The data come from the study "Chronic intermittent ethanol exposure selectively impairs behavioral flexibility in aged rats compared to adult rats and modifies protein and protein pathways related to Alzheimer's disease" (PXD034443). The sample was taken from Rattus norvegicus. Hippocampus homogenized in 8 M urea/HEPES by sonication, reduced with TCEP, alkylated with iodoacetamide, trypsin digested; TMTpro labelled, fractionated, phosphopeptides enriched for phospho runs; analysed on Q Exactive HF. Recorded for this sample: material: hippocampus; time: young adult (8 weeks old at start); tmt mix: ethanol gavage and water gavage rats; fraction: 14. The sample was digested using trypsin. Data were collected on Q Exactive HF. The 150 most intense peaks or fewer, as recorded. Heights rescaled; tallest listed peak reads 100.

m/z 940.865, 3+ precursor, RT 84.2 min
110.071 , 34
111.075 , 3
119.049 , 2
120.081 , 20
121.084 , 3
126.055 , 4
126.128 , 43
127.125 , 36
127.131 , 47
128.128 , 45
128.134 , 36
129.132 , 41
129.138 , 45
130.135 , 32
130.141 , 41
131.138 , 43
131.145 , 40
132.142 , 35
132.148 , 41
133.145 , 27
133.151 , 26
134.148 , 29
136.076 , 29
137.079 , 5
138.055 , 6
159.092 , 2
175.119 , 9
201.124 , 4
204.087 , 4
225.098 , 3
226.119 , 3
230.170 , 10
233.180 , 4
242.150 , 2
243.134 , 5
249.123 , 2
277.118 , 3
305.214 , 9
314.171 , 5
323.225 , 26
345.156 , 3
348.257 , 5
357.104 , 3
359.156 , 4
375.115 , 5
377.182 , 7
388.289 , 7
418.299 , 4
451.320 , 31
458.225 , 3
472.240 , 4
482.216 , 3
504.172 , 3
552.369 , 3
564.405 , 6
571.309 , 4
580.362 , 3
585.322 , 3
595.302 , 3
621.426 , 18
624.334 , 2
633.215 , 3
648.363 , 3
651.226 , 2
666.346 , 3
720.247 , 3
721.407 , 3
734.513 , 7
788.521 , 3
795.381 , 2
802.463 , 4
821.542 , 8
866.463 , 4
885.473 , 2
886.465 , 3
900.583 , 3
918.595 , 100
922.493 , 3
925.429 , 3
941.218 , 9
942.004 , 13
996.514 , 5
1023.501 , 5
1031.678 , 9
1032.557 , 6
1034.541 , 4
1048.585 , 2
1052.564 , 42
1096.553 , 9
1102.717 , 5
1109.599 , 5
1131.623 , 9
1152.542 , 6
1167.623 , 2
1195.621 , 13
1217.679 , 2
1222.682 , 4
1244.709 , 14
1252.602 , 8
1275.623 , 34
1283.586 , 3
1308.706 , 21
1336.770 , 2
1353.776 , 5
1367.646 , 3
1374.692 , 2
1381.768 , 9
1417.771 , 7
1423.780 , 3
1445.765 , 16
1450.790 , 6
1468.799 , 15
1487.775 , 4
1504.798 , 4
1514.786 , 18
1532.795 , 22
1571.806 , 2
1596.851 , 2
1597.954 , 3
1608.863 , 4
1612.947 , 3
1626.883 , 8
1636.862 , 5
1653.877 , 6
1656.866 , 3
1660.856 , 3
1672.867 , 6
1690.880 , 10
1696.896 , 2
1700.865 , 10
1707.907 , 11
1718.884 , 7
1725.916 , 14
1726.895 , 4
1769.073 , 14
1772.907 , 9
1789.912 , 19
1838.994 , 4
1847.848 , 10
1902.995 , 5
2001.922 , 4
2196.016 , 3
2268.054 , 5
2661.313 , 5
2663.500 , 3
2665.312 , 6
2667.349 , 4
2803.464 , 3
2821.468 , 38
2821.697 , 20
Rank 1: [+304.2071]-M[+15.9949]LISSEDVLHSWAIPSLGLK[+304.2071]
Confidence: near certain, 98%
Mods: a TMTpro tag on the N-terminus, oxidation on M1 and a TMTpro tag on K20; Elemental formula: C116[13C]14H212N26[15N]4O36S; Explained intensity: 64%; Bonds covered: 13 of 19; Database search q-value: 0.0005; Source protein: Cytochrome c oxidase subunit 2 (Mt-co2, Q5UAJ6); Taxon: Rattus norvegicus
Annotated peaks: 110.071 -> immonium H, 111.075 -> immonium H M+1, 126.128 -> reporter, 127.125 -> reporter, 127.131 -> reporter, 128.128 -> reporter, 128.134 -> reporter, 129.132 -> reporter, 129.138 -> reporter, 130.135 -> reporter, 130.141 -> reporter, 131.138 -> reporter, 131.145 -> reporter, 132.142 -> reporter, 132.148 -> reporter, 133.145 -> reporter, 133.151 -> reporter, 134.148 -> reporter, 159.092 -> immonium W, 305.214 -> tag ion, 345.156 -> int SWA, 451.320 -> y1, 482.216 -> int HSWA, 564.405 -> y2, 621.426 -> y3, 734.513 -> y4, 821.542 -> y5, 900.583 -> y6-H2O, 918.595 -> y6, 1031.678 -> y7, 1032.557 -> b7-CH4SO, 1096.553 -> b7, 1102.717 -> y8, 1131.623 -> b8-CH4SO, 1167.623 -> a8, 1195.621 -> b8, 1244.709 -> b9-CH4SO, 1308.706 -> b9, 1381.768 -> b10-CH4SO, 1417.771 -> a10, 1445.765 -> b10, 1468.799 -> b11-CH4SO, 1504.798 -> a11, 1514.786 -> b11-H2O, 1532.795 -> b11, 1690.880 -> a12, 1700.865 -> b12-H2O, 1718.884 -> b12, 1725.916 -> b13-CH4SO, 1789.912 -> b13, 1838.994 -> b14-CH4SO, 1902.995 -> b14